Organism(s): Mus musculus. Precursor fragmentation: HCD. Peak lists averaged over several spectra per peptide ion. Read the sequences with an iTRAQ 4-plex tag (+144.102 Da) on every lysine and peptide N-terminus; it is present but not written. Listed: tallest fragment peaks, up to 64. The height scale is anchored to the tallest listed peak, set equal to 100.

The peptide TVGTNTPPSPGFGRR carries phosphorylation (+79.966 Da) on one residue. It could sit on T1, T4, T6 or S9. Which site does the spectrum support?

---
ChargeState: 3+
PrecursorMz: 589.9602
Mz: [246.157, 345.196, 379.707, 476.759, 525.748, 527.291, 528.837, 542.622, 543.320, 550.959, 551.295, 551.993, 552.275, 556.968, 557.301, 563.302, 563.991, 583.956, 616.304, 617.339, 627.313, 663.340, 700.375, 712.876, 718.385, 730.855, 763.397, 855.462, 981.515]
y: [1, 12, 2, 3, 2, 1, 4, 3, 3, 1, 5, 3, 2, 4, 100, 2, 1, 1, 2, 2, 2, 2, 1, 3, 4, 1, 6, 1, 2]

Agreement with y9++ at 525.748 and b6 at 718.385 is found for S9 but not for T6. When tested against y9++ at 525.748, b5 at 617.339 and b6 at 718.385, the placement at S9 holds and the placement at T4 does not. S9 fits y9++ at 525.748, b5 at 617.339 and b6 at 718.385; the alternative, T1, fails to. The modified residue is S9: TVGTNTPPS(ph)PGFGRR.

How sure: almost certain
Ions assigned:
ion	m/z
y6++	345.196
y9++	525.748
b1	246.157
b5	617.339
b6	718.385
y7-H3PO4++	379.707
y8-H3PO4	855.462
y9-H3PO4++	476.759
y13-H3PO4++	663.340
y14-H3PO4++	712.876
b6-H2O	700.375
b9-H3PO4	981.515
p-H3PO4+++	557.301
p-H2O+++	583.956